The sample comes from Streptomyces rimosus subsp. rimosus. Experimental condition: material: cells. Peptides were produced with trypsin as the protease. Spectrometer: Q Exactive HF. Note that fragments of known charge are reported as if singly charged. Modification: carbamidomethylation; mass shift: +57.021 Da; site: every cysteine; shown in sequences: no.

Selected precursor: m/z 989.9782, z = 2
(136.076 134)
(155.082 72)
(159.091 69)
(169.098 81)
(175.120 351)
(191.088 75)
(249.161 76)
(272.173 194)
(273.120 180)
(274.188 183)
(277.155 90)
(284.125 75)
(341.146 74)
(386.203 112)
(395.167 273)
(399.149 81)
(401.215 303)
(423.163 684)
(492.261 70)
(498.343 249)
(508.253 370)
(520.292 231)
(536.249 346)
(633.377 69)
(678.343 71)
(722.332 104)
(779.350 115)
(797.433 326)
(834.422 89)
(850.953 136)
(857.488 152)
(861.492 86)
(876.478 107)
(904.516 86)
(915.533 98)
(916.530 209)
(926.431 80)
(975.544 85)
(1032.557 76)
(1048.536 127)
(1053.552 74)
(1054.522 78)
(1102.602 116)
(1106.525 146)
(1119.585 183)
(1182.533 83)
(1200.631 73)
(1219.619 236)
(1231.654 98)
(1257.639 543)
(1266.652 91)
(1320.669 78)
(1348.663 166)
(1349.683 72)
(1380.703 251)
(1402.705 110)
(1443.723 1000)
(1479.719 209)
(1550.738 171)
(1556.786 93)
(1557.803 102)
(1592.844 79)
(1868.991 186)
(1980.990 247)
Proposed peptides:
1. (pyro)-QSSHIWGFQQPWLPER, 99%
Molecular formula: C93H127N25O24
Monoisotopic mass: 1977.9486 Da
Share of listed intensity explained: 43%
Organism: Streptomyces rimosus
Precursor neutral mass: 1977.942 Da
Fragment assignments: 1443.723 y11 | 423.163 b4 | 1257.639 y10 | 508.253 a5 | 175.120 y1 | 536.249 b5 | 797.433 y6 | 401.215 y3 | 395.167 a4 | 779.350 b7 | 722.332 b6 | 1182.533 b10 | 1053.552 y8 | 1200.631 y9 | 159.091 immonium W